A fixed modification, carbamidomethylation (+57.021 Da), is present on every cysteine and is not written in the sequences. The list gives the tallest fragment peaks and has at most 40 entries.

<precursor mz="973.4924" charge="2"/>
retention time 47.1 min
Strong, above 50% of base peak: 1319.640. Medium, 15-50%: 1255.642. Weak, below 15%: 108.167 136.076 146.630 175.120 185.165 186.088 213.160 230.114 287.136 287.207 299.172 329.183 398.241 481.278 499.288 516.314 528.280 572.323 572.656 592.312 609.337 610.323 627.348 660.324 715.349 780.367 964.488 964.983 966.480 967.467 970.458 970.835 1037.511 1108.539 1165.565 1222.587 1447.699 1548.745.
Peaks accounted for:
175.120 → y(1) +R
780.367 → y(7)
1037.511 → y(10) +ASV
1108.539 → y(11) +A
1165.565 → y(12) +G
1222.587 → y(13) +G
1319.640 → y(14) +P
660.324 → y(14)++
1447.699 → y(15) +Q
1548.745 → y(16) +T
213.160 → b(2) +VL
398.241 → b(4) +GQ
499.288 → b(5) +T
627.348 → b(6) +Q
1255.642 → y(14)-CH4SO
715.349 → y(15)-H2O++
481.278 → b(5)-H2O
609.337 → b(6)-H2O
610.323 → b(6)-NH3
185.165 → a(2)
964.488 → prec-H2O++
964.983 → prec-NH3++
186.088 → GQ internal
230.114 → QT internal
287.136 → GQT internal
299.172 → LGQ internal
329.183 → AASV internal
Peptide call: VLGQTQPGGAASVM[+15.9949]QSAATR (0.99)
Mods: oxidation on M14 | Molecular formula: C79H136N26O29S | Calculated mass: 1944.9687 Da | Intensity explained: 83% | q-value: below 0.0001 | Precursor neutral mass: 1944.970 Da | Residues the ladder does not order: V1-L2, G3-Q4, A11-V13, M14-T19

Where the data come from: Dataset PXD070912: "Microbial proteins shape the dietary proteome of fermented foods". Metaproteomic survey of 17 fermented foods, each analysed in triplicate, to measure how much microbial protein contributes to the food proteome. This subset holds three tempeh runs. Bead-beating lysis in 5% SDS, S-Trap digestion with trypsin, 1 µg peptides on 75 cm PepMap C18 nanoLC, 140 min gradient, Orbitrap Exploris 480 DDA top-15. The sample: material: tempeh; extract: SDS lysate, S-Trap tryptic peptides. The digesting enzyme was trypsin. For these measurements the instrument was Orbitrap Exploris 480 and fragmentation was done by HCD.